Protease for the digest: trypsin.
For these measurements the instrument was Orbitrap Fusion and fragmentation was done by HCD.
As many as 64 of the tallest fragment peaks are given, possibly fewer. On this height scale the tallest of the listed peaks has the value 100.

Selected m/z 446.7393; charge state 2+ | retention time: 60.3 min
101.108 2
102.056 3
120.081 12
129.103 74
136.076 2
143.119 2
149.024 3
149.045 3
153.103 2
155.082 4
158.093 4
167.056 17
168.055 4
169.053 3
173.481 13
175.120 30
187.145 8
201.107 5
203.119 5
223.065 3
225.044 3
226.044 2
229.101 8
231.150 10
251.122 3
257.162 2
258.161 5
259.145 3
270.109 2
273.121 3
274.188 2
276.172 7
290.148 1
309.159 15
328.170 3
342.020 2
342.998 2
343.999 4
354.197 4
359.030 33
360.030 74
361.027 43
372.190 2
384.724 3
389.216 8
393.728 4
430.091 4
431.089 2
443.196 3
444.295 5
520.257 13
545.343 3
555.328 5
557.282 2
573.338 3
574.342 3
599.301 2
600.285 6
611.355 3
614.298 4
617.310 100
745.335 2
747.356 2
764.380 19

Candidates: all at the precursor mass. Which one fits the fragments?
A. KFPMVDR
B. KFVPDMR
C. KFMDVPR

A, which is KFPMVDR.

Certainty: confident, 99%
Marked peaks:
175.12	y1
290.15	y2
389.22	y3
520.26	y4
617.31	y5
309.16	y5^2
764.38	y6
276.17	b2
158.09	y1-NH3
273.12	y2-NH3
372.19	y3-NH3
599.30	y5-H2O
600.29	y5-NH3
747.36	y6-NH3
258.16	b2-H2O
259.15	b2-NH3
101.11	a1
328.17	PMV internal
443.20	PMVD internal
120.08	imm. F